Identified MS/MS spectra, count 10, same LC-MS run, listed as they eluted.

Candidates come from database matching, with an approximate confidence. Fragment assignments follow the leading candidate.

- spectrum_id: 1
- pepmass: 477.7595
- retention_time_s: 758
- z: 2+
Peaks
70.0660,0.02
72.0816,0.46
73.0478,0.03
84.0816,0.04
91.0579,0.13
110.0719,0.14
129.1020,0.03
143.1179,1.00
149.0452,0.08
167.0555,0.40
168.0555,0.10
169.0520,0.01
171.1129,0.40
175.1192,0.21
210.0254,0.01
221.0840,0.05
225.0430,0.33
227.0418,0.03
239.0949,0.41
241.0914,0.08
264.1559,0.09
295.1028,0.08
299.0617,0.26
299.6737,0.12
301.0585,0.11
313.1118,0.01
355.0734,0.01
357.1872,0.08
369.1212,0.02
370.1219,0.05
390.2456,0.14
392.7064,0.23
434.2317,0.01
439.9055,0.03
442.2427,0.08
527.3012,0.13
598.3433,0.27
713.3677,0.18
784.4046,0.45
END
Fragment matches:
- 175.1192: y1 +R
- 390.2456: y3 +SK
- 527.3012: y4 +H
- 264.1559: y4++
- 598.3433: y5 +A
- 299.6737: y5++
- 713.3677: y6 +D
- 357.1872: y6++
- 784.4046: y7 +A
- 392.7064: y7++
- 442.2427: y8++ +V
- 171.1129: b2 +AV
- 143.1179: a2
- 72.0816: imm V
- 84.0816: imm K-NH3
- 110.0719: imm H
Possible identities:
* AVADAHSKR (confidence 0.99)
Mass error: +0.2 ppm
Bonds covered: 7 of 8
Measured neutral mass: 953.504 Da

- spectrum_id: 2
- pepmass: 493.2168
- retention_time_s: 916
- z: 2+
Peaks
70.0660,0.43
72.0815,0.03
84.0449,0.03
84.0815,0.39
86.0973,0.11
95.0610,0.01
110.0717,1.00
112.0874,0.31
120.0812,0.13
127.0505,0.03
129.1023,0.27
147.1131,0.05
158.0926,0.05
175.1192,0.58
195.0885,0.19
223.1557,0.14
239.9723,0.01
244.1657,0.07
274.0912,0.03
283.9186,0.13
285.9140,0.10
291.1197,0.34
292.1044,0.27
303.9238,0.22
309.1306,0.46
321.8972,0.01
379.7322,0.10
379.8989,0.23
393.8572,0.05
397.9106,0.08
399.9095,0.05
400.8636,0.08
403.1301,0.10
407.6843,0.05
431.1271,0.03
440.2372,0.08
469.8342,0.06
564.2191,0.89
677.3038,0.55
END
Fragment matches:
- 175.1192: y1 +R
- 564.2191: y5
- 677.3038: y6 +I
- 407.6843: y7++ +H
- 309.1306: b3 +GNH
- 158.0926: y1-NH3
- 291.1197: b3-H2O
- 292.1044: b3-NH3
- 86.0973: imm L/I
- 110.0717: imm H
- 112.0874: imm R-NH3
Possible identities:
* GNHIGGC[+57.0215]DR (confidence 0.98)
Mass error: -0.5 ppm
Bonds covered: 4 of 8
Source protein: Glutaredoxin-C1 (GRXC1, Q8L8T2)
Taxon: Arabidopsis thaliana
Measured neutral mass: 984.419 Da

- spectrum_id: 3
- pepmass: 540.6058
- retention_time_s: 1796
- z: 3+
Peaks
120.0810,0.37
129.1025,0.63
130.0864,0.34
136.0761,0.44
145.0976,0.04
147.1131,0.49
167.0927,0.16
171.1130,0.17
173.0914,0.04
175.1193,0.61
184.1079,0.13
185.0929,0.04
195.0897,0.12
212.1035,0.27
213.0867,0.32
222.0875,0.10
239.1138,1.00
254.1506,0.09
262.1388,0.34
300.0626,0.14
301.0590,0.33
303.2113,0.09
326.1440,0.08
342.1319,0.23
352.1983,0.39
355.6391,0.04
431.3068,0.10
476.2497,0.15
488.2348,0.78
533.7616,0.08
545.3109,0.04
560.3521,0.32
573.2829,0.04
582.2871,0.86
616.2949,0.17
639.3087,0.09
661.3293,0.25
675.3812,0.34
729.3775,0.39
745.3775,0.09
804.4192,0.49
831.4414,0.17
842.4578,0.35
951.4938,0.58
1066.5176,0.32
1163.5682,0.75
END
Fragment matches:
- 175.1193: y1 +R
- 303.2113: y2 +K
- 431.3068: y3 +K
- 560.3521: y4 +E
- 675.3812: y5 +D
- 804.4192: y6 +E
- 951.4938: y7 +F
- 476.2497: y7++
- 1066.5176: y8 +D
- 533.7616: y8++
- 1163.5682: y9 +P
- 582.2871: y9++
- 639.3087: y10++ +N
- 171.1130: b2 +LG
- 573.2829: y9-H2O++
- 254.1506: b3-H2O
- 145.0976: TA-CO internal
- 173.0914: TA internal
- 184.1079: NP-CO internal
- 185.0929: PD-CO internal
- 212.1035: NP internal
- 213.0867: PD internal
- 120.0810: imm F
Possible identities:
* LGTANPDFEDEKKR (confidence 0.99)
Mass error: +0.3 ppm
Bonds covered: 11 of 13
Source protein: Protein KINESIN LIGHT CHAIN-RELATED 1 (KLCR1, O81629)
Taxon: Arabidopsis thaliana
Measured neutral mass: 1618.796 Da

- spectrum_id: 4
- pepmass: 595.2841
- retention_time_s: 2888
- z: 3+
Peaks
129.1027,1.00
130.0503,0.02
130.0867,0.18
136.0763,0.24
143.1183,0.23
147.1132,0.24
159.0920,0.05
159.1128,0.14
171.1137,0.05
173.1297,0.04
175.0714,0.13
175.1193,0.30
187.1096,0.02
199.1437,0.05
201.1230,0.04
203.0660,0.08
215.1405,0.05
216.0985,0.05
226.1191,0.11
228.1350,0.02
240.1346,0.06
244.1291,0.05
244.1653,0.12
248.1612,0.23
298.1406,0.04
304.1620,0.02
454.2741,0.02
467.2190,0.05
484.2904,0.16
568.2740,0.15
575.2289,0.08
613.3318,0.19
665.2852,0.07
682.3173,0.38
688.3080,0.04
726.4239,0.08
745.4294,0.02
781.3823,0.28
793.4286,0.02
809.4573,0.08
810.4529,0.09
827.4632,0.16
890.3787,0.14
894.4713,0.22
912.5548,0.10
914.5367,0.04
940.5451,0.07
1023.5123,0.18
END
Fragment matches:
- 175.1193: y1 +R
- 304.1620: y2 +E
- 568.2740: y4 +TY
- 682.3173: y5 +N
- 781.3823: y6 +V
- 894.4713: y7 +I
- 1023.5123: y8 +E
- 203.0660: b2 +DS
- 890.3787: b8
- 665.2852: y5-NH3
- 298.1406: b3-H2O
- 175.0714: a2
- 136.0763: imm Y
Possible identities:
* DSLSDDKEIVNTYER (confidence 0.99)
Mass error: +1.8 ppm
Bonds covered: 8 of 14
Measured neutral mass: 1782.830 Da
Probably co-isolated: RVLDELTLTK (2+, m/z 594.35): y1 147.1132, y2 248.1612, b4 484.2904, b5 613.3318, b7 827.4632, b8 940.5451

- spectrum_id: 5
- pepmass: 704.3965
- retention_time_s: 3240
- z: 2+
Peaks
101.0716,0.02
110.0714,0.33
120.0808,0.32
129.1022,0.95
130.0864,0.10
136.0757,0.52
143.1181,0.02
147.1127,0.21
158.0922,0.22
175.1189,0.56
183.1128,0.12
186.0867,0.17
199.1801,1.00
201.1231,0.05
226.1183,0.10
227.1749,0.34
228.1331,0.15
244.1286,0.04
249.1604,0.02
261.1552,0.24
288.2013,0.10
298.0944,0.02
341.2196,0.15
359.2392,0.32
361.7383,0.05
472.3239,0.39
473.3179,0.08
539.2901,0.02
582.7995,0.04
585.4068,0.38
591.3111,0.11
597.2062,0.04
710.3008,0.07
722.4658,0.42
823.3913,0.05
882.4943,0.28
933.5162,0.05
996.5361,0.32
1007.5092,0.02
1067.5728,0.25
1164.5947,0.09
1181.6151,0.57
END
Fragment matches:
- 175.1189: y1 +R
- 288.2013: y2 +L
- 359.2392: y3 +A
- 472.3239: y4 +L
- 585.4068: y5 +L
- 722.4658: y6 +H
- 361.7383: y6++
- 882.4943: y7 +C[+57.0215]
- 996.5361: y8 +N
- 1067.5728: y9 +A
- 1181.6151: y10 +N
- 591.3111: y10++
- 227.1749: b2 +LI
- 341.2196: b3 +N
- 823.3913: b7
- 158.0922: y1-NH3
- 1164.5947: y10-NH3
- 582.7995: y10-NH3++
- 199.1801: a2
- 186.0867: NA internal
- 228.1331: IN internal
- 298.0944: C[+57.0215]H internal
- 110.0714: imm H
Possible identities:
* LINANC[+57.0215]HLLALR (confidence 0.99)
Mass error: -2.3 ppm
Bonds covered: 10 of 11
Measured neutral mass: 1406.778 Da

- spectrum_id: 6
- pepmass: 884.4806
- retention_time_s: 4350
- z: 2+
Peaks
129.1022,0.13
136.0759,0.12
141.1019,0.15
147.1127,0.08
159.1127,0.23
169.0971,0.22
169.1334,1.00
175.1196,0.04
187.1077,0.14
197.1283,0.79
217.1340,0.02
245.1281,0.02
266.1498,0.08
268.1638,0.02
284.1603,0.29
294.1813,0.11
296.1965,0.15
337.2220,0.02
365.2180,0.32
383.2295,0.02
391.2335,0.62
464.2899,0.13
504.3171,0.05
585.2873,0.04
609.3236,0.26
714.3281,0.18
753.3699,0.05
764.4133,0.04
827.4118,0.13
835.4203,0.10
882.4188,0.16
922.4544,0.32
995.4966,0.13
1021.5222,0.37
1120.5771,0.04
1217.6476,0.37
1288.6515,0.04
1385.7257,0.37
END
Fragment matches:
- 147.1127: y1 +K
- 294.1813: y2 +F
- 391.2335: y3 +P
- 504.3171: y4 +I
- 835.4203: y7 +SDE
- 922.4544: y8 +S
- 1021.5222: y9 +V
- 1120.5771: y10 +V
- 1217.6476: y11 +P
- 609.3236: y11++
- 1385.7257: y13 +PA
- 187.1077: b2 +SV
- 284.1603: b3 +P
- 383.2295: b4 +V
- 129.1022: y1-H2O
- 169.0971: b2-H2O
- 266.1498: b3-H2O
- 365.2180: b4-H2O
- 159.1127: a2
- 169.1334: VP-CO internal
- 197.1283: VP internal
- 217.1340: PF-CO internal
- 245.1281: PF internal
- 268.1638: VPA internal
- 296.1965: VPV internal
- 464.2899: PAPVV internal
- 585.2873: PVVSSD internal
Possible identities:
* SVPVPAPVVSSDEIPFK (confidence 0.99)
Mass error: +0.7 ppm
Bonds covered: 12 of 16
Measured neutral mass: 1766.947 Da

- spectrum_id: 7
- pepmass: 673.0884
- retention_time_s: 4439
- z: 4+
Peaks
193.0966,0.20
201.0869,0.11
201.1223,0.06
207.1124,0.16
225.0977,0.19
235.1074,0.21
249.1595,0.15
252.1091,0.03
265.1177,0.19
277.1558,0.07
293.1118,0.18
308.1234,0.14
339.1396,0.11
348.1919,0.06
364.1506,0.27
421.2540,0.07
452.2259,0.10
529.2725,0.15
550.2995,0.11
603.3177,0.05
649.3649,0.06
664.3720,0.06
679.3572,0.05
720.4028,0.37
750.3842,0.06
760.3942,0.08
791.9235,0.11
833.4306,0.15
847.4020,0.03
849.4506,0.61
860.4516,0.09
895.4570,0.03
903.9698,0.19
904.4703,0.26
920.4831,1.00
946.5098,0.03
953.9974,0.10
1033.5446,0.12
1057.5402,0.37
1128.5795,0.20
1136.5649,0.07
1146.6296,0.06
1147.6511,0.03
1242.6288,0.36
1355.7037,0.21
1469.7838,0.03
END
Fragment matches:
- 421.2540: y3 +VFR
- 550.2995: y4 +E
- 649.3649: y5 +V
- 720.4028: y6 +A
- 849.4506: y7 +E
- 920.4831: y8 +A
- 1057.5402: y9 +H
- 529.2725: y9++
- 1128.5795: y10 +A
- 1242.6288: y11 +N
- 1355.7037: y12 +L
- 791.9235: y14++ +NL
- 860.4516: y15++ +H
- 903.9698: y16++ +S
- 308.1234: b3 +SGY
- 452.2259: y8-NH3++
- 895.4570: y16-NH3++
- 201.0869: EA internal
- 207.1124: AY-CO internal
- 225.0977: SH internal
- 235.1074: AY internal
- 249.1595: YL-CO internal
- 252.1091: HN internal
- 265.1177: YE-CO internal
- 277.1558: YL internal
- 293.1118: YE internal
- 339.1396: SHN internal
- 348.1919: AYL internal
- 364.1506: YEA internal
- 904.4703: y16++ M+1
Possible identities:
* SGYEAYLVSHNLLNAHAEAVEVFR (confidence 0.99)
Mass error: -1.9 ppm
Bonds covered: 14 of 23
Measured neutral mass: 2688.324 Da

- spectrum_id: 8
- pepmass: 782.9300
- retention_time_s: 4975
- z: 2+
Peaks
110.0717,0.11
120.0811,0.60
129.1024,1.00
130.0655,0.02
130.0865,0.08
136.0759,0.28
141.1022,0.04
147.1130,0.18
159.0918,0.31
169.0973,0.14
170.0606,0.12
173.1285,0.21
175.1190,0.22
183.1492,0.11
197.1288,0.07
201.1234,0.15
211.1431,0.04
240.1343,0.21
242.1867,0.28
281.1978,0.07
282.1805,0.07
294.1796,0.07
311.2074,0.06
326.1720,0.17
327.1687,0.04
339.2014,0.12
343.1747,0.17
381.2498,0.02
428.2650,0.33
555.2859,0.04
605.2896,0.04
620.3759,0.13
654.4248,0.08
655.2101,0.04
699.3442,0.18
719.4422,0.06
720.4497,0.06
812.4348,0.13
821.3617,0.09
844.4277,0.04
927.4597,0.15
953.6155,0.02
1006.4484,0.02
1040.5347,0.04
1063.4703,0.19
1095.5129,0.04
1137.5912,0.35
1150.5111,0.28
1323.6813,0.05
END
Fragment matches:
- 147.1130: y1 +K
- 294.1796: y2 +F
- 555.2859: y4 +NF
- 699.3442: y6 +GS
- 812.4348: y7 +L
- 927.4597: y8 +D
- 1040.5347: y9 +L
- 1137.5912: y10 +P
- 1323.6813: y11 +W
- 242.1867: b2 +LK
- 428.2650: b3 +W
- 129.1024: y1-H2O
- 130.0865: y1-NH3
- 326.1720: PLD internal
- 120.0811: imm F
- 159.0918: imm W
Possible identities:
* LKWPLDLGSNFFK (confidence 0.99)
Mass error: +0.3 ppm
Bonds covered: 9 of 12
Measured neutral mass: 1563.845 Da

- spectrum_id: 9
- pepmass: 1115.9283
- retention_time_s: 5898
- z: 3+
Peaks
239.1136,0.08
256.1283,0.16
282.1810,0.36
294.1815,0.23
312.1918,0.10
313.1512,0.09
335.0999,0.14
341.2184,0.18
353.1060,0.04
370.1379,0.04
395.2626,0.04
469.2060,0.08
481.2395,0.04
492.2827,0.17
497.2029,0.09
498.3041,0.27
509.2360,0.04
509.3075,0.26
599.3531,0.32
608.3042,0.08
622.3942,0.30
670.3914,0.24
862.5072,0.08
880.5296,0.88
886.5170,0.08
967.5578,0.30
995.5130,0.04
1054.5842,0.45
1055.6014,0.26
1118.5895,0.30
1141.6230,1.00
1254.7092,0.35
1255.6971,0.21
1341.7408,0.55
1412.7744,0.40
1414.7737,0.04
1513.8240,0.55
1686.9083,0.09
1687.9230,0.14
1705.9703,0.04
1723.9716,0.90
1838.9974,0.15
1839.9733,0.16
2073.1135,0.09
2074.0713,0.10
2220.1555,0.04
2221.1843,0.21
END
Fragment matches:
- 498.3041: y4
- 599.3531: y5 +T
- 670.3914: y6 +A
- 880.5296: y8 +PL
- 967.5578: y9 +S
- 1054.5842: y10 +S
- 1141.6230: y11 +S
- 1254.7092: y12 +L
- 1341.7408: y13 +S
- 1412.7744: y14 +A
- 1513.8240: y15 +T
- 1723.9716: y17 +PI
- 1838.9974: y18 +D
- 2073.1135: y20 +SF
- 2220.1555: y21 +F
- 862.5072: y8-H2O
- 1705.9703: y17-H2O
- 313.1512: b4-H2O
- 995.5130: b11-H2O
- 2074.0713: b21-H2O
- 239.1136: TH internal
- 256.1283: SPA internal
- 282.1810: PAL internal
- 294.1815: PIT-H2O internal
- 312.1918: PIT internal
- 341.2184: LLN internal
- 497.2029: FSFD internal
- 509.3075: PALLN internal
- 622.3942: PALLNI internal
Possible identities:
* GSSVSSPALLNIFSFDPITASLSSSPLATHTLK (confidence 0.90)
Mass error: +3.8 ppm
Bonds covered: 15 of 32
Measured neutral mass: 3344.763 Da

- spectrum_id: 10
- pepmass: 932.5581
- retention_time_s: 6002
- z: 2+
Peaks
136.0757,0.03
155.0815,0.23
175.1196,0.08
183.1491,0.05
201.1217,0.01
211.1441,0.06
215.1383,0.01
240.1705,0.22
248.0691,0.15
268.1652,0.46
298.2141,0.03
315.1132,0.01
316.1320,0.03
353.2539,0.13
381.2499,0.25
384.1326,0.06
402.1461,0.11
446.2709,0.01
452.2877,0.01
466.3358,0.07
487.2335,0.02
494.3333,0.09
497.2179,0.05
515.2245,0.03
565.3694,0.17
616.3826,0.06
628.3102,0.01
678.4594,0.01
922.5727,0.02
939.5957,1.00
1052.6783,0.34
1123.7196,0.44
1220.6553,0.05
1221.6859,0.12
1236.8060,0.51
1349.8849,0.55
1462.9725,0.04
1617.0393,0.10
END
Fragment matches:
- 175.1196: y1 +R
- 446.2709: y4 +TIG
- 616.3826: y6 +GI
- 939.5957: y9 +PIL
- 1052.6783: y10 +L
- 1123.7196: y11 +A
- 1236.8060: y12 +L
- 1349.8849: y13 +I
- 1462.9725: y14 +I
- 1617.0393: y16 +PG
- 248.0691: b2 +SC[+57.0215]
- 402.1461: b4 +PG
- 515.2245: b5 +I
- 628.3102: b6 +I
- 922.5727: y9-NH3
- 384.1326: b4-H2O
- 497.2179: b5-H2O
- 487.2335: a5
- 155.0815: PG internal
- 183.1491: LP-CO internal
- 211.1441: LP internal
- 215.1383: IT internal
- 268.1652: PGI internal
- 298.2141: ILA internal
- 315.1132: C[+57.0215]PG internal
- 381.2499: PGII internal
- 494.3333: PGIIL internal
- 565.3694: PGIILA internal
Possible identities:
* SC[+57.0215]PGIILALPILGITIGR (confidence 0.99)
Mass error: +0.0 ppm
Bonds covered: 10 of 17
Measured neutral mass: 1863.102 Da

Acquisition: Sample species: Arabidopsis thaliana. The study sought candidate interactors of post-Golgi Rab GTPases in Arabidopsis roots. GFP-tagged RAB-A5c, RAB-A2a and RAB-G3f were pulled down with anti-GFP beads from crosslinked microsomes, with untagged wild-type Col-0 plants as control, about three replicates per line. Interactor lists were ranked by comparing the proteomes. The sample: strain: Col-0; material: roots; treatment: naphthyl acetic acid; dose: 5 µM; time: 3 days after treatment (17 days growth); medium: 0.3x Murashige and Skoog, 1% sucrose, liquid; extract: anti-GFP co-immunoprecipitation of crosslinked microsomes. enzyme=trypsin. Data acquired on Q Exactive.